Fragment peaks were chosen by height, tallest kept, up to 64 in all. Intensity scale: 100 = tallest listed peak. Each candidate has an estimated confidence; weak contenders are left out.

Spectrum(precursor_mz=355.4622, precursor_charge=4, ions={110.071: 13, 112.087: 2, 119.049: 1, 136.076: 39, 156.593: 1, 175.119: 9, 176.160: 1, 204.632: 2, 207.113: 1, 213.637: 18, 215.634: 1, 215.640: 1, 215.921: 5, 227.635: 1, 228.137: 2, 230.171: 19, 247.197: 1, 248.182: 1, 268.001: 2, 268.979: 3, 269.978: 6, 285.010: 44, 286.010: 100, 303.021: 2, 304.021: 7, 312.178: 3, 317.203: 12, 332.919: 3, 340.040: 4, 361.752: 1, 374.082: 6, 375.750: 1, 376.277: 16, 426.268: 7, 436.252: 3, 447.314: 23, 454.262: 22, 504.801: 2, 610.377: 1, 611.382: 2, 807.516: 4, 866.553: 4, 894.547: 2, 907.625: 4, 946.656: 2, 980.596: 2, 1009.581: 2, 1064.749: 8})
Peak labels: 110.071 H immonium | 112.087 R-NH3 immonium | 136.076 Y immonium | 156.593 y2++ | 175.119 y1 | 230.171 tag ion | 312.178 y2 | 375.750 b2++ | 504.801 b5++ | 807.516 b3 | 866.553 a4 | 894.547 b4
Top hit: [+229.1629]-K[+229.1629]YGSNVHR, probability 99%
Formula: C57[13C]8H105N17[15N]2O16 | Calculated mass: 1417.8196 Da | Matched intensity: 24% | Bond coverage: 6 of 7 | Species: Homo sapiens | Order not fixed by the main ion series: K1-Y2

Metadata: The origin of the sample is Homo sapiens. The sample: strain: iPSC line with NKX2-1 GFP and SFTPC tdTomato reporters; material: iPSC-derived alveolar epithelial type 2 cells; genotype: doxycycline-inducible KRAS G12D in AAVS1; extract: whole proteome; tmt mix: doxycycline vs vehicle. Protease for the digest: trypsin. Acquisition instrument: Q Exactive HF-X. Processing: isotope clusters collapsed and converted to charge 1; other peaks left as measured.